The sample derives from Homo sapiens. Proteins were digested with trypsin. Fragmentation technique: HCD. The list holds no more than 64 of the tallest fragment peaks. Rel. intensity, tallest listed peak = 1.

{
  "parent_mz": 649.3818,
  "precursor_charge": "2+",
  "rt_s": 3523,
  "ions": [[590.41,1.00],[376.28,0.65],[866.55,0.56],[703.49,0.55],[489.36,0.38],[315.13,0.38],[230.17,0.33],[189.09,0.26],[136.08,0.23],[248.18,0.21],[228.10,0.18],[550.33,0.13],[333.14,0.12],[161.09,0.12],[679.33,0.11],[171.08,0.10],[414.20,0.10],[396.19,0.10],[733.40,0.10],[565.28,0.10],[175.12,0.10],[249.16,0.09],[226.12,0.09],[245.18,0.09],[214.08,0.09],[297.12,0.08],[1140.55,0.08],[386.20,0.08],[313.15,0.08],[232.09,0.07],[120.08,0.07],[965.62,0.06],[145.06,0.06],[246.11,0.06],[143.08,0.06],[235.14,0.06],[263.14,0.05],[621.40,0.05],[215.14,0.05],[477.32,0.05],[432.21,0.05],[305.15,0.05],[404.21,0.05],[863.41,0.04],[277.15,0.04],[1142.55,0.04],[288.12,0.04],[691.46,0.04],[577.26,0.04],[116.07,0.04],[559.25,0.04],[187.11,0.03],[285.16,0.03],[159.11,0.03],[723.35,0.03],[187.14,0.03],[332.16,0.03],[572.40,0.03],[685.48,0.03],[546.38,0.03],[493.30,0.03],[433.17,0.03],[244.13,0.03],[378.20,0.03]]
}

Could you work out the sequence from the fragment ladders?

The 2+ precursor ion, m/z 649.3818, has neutral mass 1296.749 Da.

y ions read from the C-terminal end; the starting point is water plus a proton (19.018):
y1 376.28: +357.26 = K(+229.16)
y2 489.36: +113.08 = L/I
y3 590.41: +101.05 = T
y4 703.49: +113.08 = L/I
y5 866.55: +163.06 = Y
y6 965.62: +99.07 = V
Gap from the last y ion to MH+: 332.14 = residues not identified by this step

b ions, from the N-terminus, starting at a proton (1.007):
b2 189.09: +188.08 = possibly S + T
b3 246.11: +57.02 = G
b4 333.14: +87.03 = S
b5 432.21: +99.07 = V

These steps get as far as {188.08}GSVYLTLK(tmt), leaving the gaps open. Mass does not tell L from I, so L stands for either.

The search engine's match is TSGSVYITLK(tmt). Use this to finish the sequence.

The gap of 188.08 is TS, calculated 188.080.
Its calculated mass is 1296.749 Da, and the precursor gives 1296.749.

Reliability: 0.99
Assignments:
- 590.41: y3
- 376.28: y1
- 866.55: y5
- 703.49: y4
- 489.36: y2
- 315.13: b4-H2O
- 230.17: cleaved tag
- 189.09: b2
- 136.08: immonium Y
- 228.10: b3-H2O
- 333.14: b4
- 161.09: a2
- 171.08: b2-H2O
- 414.20: b5-H2O
- 249.16: internal-YI-CO
- 226.12: internal-GSV-H2O
- 214.08: internal-SGS-H2O
- 232.09: internal-SGS
- 965.62: y6
- 145.06: internal-SG
- 246.11: b3
- 235.14: internal-VY-CO
- 263.14: internal-VY
- 215.14: internal-IT
- 432.21: b5
- 305.15: a4
- 404.21: a5
- 277.15: internal-YI
- 577.26: b6-H2O
- 187.11: internal-SV
- 159.11: internal-SV-CO
- 187.14: internal-IT-CO
- 572.40: y3-H2O
- 685.48: y4-H2O
- 244.13: internal-GSV
- 378.20: internal-YIT